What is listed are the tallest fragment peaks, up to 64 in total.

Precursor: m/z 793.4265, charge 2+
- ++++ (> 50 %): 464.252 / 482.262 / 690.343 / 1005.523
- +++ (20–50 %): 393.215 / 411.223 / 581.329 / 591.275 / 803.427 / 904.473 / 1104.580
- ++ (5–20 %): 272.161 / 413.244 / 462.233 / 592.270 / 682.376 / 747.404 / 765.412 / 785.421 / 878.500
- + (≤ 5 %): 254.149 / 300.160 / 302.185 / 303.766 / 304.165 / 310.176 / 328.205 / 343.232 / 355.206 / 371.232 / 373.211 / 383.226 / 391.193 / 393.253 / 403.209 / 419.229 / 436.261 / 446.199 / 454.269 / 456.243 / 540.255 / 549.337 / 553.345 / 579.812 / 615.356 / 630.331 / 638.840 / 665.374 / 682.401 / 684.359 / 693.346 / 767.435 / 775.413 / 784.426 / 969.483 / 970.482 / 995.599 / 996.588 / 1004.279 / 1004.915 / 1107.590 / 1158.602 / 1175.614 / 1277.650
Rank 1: (-17.03)-QVVTAVTTLVEASER (prob. 99%)
PTMs: cyclisation to pyroglutamate on the N-terminus
Elemental formula: C68H116N18O25
Calculated monoisotopic mass: 1584.8359 Da
Precursor mass error: +1.6 ppm
Matched intensity: 88%
Bonds covered: 11 of 14
From protein: Epiplakin 1 (EPPK1, A0A3Q1LMV9)
Protein's organism: Bos taurus
Observed mass: 1584.838 Da
Order not shown by the fragments: Q1-V3, E14-R15
Peak assignments: 464.252 is b5-H2O, 1005.523 is y9, 482.262 is b5, 690.343 is y6, 393.215 is b4-H2O, 591.275 is y5, 581.329 is b6, 803.427 is y7, 904.473 is y8, 1104.580 is y10, 411.223 is b4, 462.233 is y4, 765.412 is b8-H2O, 878.500 is b9-H2O, 682.376 is b7, 272.161 is int(VTA), 785.421 is y7-H2O, 391.193 is y3, 310.176 is b3, 373.211 is int(TAVT), 1107.590 is b11-NH3, 784.426 is precursor-H2O++, 454.269 is a5, 579.812 is y11-NH3++, 304.165 is y2, 1158.602 is y11-NH3, 371.232 is int(VVTA), 254.149 is int(VTA-H2O), 1175.614 is y11, 383.226 is a4, 638.840 is y12++, 630.331 is y12-NH3++

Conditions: This sample is of Bos taurus origin. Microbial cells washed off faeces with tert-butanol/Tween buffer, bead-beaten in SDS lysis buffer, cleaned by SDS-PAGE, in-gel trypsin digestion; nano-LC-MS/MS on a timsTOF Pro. Sample details: material: feces; setting: rewilded free-ranging herd, forest and coastal foraging; extract: microbial cell protein, in-gel tryptic digest. Proteins were digested with trypsin. MS/MS acquired on timsTOF Pro.